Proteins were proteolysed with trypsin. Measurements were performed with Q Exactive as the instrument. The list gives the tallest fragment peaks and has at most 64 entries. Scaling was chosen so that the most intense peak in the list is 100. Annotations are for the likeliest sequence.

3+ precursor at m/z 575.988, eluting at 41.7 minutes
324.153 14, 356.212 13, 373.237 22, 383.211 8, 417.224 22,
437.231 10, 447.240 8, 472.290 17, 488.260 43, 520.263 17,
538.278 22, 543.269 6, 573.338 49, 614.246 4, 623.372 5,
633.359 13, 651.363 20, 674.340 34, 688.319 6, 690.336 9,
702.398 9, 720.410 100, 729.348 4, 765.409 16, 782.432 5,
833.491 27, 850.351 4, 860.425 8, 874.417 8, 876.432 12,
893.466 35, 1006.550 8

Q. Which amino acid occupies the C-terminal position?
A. That is arginine (R).

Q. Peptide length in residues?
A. 14 residues.

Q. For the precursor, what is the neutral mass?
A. The calculation (m/z − 1.00728) × 3 returns 1724.942 Da.

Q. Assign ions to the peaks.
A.
472.290  y4+
573.338  y5+
720.410  y6+
833.491  y7+
437.231  b3+
538.278  b4+
651.363  b5+
765.409  b6+
383.211  b6++
893.466  b7+
447.240  b7++
1006.550  b8+
702.398  y6-H2O+
520.263  b4-H2O+
633.359  b5-H2O+
876.432  b7-NH3+
623.372  a5+

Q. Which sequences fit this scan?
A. HWITINQLFTVPTR
Conf.: 0.99
Could also be: none

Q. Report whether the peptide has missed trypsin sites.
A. Missed sites: 0.

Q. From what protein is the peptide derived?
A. Myrosinase 2 (TGG2, Q9C5C2), residues 211 to 224 (shared; other genes: 4).

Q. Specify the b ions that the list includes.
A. b3, b4, b5, b6, b7 and b8.

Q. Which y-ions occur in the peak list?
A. y4, y5, y6 and y7.